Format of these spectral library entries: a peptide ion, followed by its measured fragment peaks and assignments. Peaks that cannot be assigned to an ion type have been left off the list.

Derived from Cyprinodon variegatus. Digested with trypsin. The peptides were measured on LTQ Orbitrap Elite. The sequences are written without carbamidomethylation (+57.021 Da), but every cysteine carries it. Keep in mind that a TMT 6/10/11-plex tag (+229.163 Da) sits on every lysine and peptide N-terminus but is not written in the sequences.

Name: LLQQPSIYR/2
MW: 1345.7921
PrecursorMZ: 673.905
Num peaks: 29
101.07 13 Imm-Q
112.09 3 Imm-R-NH3
136.08 19 Imm-Y
175.12 37 y1
230.17 100 whole tag
280.17 5 internal PSI-H2O
298.18 10 internal PSI
315.26 26 a1
321.16 19 y2-NH3
338.18 9 y2
343.25 43 b1
370.21 5 internal LQQ
434.24 5 y3-NH3
456.34 35 b2
556.40 6 a3
584.40 56 b3
618.32 19 y5-NH3
635.35 31 y5
684.46 11 a4
712.46 35 b4
746.38 3 y6-NH3
763.41 8 y6
868.54 4 a6
874.44 5 y7-NH3
878.53 8 b6-H2O
891.47 15 y7
896.54 11 b6
1004.55 27 y8
1346.80 45 p
Confidence: 99%

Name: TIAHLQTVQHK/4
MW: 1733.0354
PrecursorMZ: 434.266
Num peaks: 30
101.07 11 Imm-Q
110.07 100 Imm-H
212.10 5 internal QT-H2O
230.11 3 internal QT
230.17 38 whole tag
242.15 8 internal LQ
251.15 3 internal HL
303.22 4 a1
325.19 3 internal LQT-H2O
331.22 23 b1
343.20 3 internal LQT
376.28 56 y1
416.31 10 a2
444.30 29 b2
487.34 9 a3
497.80 4 b7++
513.33 54 y2
515.34 77 b3
623.38 2 y3-H2O
624.37 26 y3-NH3
624.40 19 a4
641.39 8 y3
652.40 75 b4
737.49 5 a5
740.46 2 y4
765.48 22 b5
841.51 4 y5
893.54 22 b6
952.54 4 y6-NH3
976.58 25 b7-H2O
Confidence: 99%

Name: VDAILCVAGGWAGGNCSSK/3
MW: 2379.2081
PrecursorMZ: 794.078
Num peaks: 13
133.04 28 Imm-C(cam)
159.09 56 Imm-W
230.17 63 whole tag
376.28 18 y1
444.26 24 b2
463.31 22 y2
515.30 57 b3
550.34 43 y3
628.38 100 b4
710.37 14 y4
741.47 89 b5
901.50 44 b6
938.45 43 y7
Confidence: 99%

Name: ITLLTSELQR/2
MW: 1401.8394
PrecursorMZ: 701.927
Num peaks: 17
175.12 33 y1
230.17 100 whole tag
286.15 16 y2-NH3
315.26 16 a1
343.25 16 b1
416.26 10 y3
444.30 16 b2
529.39 5 a3
557.39 30 b3
670.47 13 b4
733.38 7 y6
771.52 8 b5
840.54 6 b6-H2O
846.47 7 y7
987.59 9 b7
1060.60 22 y9
1402.84 54 p
Confidence: 99%

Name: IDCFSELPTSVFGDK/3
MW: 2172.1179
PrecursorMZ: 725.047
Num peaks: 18
102.05 12 Imm-E
120.08 22 Imm-F
133.04 7 Imm-C(cam)
230.17 48 whole tag
376.28 30 y1
458.28 29 b2
548.33 69 y3
590.31 10 a3
618.31 35 b3
695.39 38 y4
765.38 10 b4
824.41 16 a5
852.41 12 b5
953.45 33 a6
963.44 17 b6-H2O
981.46 100 b6
1079.59 10 y8
1094.53 22 b7
Confidence: 99%

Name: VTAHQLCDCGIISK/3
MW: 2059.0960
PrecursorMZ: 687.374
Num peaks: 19
101.07 22 Imm-Q
110.07 74 Imm-H
133.04 11 Imm-C(cam)
230.17 78 whole tag
329.24 15 b1
376.28 36 y1
402.18 9 internal QLC
430.29 25 b2
463.31 56 y2
473.32 6 a3
501.32 87 b3
576.39 52 y3
577.79 12 b8++
610.39 17 a4
638.38 100 b4
746.49 11 y5
766.44 75 b5
906.52 6 y6
1181.57 6 y8
Confidence: 99%